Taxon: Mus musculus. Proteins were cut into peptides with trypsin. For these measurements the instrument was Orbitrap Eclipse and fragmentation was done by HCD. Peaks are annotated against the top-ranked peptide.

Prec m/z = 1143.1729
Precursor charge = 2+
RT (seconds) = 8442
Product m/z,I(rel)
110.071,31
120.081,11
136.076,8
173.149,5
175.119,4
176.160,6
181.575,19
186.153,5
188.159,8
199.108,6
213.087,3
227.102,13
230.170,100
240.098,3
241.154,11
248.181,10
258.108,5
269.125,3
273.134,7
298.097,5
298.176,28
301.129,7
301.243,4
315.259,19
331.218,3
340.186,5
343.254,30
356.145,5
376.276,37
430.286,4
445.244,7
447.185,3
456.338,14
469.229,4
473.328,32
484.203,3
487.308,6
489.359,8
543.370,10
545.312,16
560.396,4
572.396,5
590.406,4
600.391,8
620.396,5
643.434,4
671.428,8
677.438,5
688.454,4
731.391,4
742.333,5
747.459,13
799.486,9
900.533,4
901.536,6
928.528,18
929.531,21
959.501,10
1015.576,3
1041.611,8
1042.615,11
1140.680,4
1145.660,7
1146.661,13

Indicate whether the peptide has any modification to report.
Yes, list a TMT 6/10/11-plex tag on the N-terminus and a TMT 6/10/11-plex tag on K16.

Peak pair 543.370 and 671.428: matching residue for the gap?
Observed 128.058, residue mass 128.059, matched to glutamine (Q).

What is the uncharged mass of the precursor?
By the relation M = (m/z − 1.00728) × 2, M is 2284.331 Da.

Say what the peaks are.
230.170 is cleaved tag, 315.259 is a1, 340.186 is internal PEL, 343.254 is b1, 376.276 is y1, 456.338 is b2, 469.229 is internal PELE, 489.359 is y2, 543.370 is b3, 572.396 is y3-H2O, 590.406 is y3, 643.434 is a4, 671.428 is b4, 677.438 is y4, 799.486 is b5, 900.533 is a6, 928.528 is b6, 1041.611 is b7, 1140.680 is b8, 1145.660 is y8

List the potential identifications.
[TMT6plex]-LLSQQELVPELESTIK[TMT6plex] [0.99]

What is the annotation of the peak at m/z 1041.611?
Assignment for m/z 1041.611: b7, i.e. the first 7 residues (LLSQQEL), charge 1+.

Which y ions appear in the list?
y1, y2, y3, y4 and y8.

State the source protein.
GRIP and coiled-coil domain-containing protein 2 (Gcc2, Q8CHG3), residues 542 to 557.

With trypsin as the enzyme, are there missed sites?
There are none.